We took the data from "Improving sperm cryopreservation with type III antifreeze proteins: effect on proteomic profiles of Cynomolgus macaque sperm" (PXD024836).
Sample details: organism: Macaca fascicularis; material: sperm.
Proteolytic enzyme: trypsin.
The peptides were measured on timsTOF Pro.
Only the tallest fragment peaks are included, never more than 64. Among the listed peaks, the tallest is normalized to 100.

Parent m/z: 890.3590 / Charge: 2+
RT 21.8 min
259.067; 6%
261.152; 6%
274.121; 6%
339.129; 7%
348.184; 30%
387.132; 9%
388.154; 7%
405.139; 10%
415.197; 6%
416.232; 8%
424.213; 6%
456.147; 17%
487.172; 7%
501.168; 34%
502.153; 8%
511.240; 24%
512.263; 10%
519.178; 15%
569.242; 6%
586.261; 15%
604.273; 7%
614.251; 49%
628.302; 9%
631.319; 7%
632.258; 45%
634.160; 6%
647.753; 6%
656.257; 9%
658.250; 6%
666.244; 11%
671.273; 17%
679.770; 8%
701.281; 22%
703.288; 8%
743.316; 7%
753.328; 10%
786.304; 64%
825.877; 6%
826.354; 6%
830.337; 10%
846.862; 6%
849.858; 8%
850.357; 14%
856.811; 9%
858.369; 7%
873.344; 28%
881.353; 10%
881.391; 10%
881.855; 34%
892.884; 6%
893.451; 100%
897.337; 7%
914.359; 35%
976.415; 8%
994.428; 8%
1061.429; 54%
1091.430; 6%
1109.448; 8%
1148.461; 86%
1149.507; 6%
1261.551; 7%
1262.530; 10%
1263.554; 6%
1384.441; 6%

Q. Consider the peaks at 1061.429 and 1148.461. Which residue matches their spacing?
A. The step is 87.032; serine (S) has residue mass 87.032 and matches it.

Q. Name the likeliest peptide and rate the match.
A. {"EM(ox)QNLSFQDC(cam)YSNK": 0.99}

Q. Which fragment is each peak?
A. [(261.152, "y2"), (348.184, "y3"), (387.132, "b3-H2O"), (405.139, "b3"), (501.168, "b4-H2O"), (502.153, "b4-NH3"), (511.240, "y4"), (519.178, "b4"), (604.273, "a5"), (614.251, "b5-H2O"), (632.258, "b5"), (671.273, "y5"), (679.770, "y11-NH3++"), (701.281, "b6-H2O"), (743.316, "y12-H2O++"), (786.304, "y6"), (881.353, "precursor-H2O++"), (881.855, "precursor-NH3++"), (897.337, "y7-NH3"), (914.359, "y7"), (976.415, "b8-H2O"), (994.428, "b8"), (1061.429, "y8"), (1091.430, "b9-H2O"), (1109.448, "b9"), (1148.461, "y9"), (1261.551, "y10")]

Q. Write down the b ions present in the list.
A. b3, b4, b5, b8 and b9.

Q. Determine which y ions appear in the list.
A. y2, y3, y4, y5, y6, y7, y8, y9 and y10.